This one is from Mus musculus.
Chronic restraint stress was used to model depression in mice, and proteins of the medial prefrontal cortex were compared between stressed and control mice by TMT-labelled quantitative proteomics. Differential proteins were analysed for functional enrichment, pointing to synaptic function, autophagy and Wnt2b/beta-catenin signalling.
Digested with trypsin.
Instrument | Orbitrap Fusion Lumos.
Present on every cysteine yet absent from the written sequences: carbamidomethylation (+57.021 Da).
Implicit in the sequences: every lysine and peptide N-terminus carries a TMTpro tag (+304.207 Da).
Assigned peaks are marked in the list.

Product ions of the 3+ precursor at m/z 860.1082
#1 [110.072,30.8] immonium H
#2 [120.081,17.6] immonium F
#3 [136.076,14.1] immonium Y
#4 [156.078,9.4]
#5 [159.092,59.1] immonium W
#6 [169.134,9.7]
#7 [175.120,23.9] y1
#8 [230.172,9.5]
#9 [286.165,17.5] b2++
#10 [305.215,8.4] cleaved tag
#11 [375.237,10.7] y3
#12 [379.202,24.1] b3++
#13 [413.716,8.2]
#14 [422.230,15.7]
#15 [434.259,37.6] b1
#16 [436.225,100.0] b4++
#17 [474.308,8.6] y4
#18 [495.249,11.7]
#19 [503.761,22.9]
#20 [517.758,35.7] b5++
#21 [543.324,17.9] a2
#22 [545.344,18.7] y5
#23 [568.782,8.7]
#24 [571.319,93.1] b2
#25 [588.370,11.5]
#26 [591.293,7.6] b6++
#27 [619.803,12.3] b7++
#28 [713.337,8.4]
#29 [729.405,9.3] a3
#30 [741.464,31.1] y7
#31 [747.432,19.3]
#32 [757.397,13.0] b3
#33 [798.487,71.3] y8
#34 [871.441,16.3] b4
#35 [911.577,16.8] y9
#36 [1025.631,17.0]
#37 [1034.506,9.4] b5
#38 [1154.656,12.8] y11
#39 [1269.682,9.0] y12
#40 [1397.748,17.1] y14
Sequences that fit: {"EHWNYFGADENLGPVAVSIR": "99%"}
Modified residues: only the fixed ones | Formula: C111[13C]7H173N29[15N]2O34 | Monoisotopic mass: 2577.2937 Da | Error: +3.5 ppm | Matched intensity: 83% | Backbone bonds with an ion: 16 of 19 | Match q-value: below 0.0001 | Protein: Signal-induced proliferation-associated 1-like protein 1 (Sipa1l1, Q8C0T5) | Species: Mus musculus | Order taken from the database: E10-N11, P14-V15, S18-I19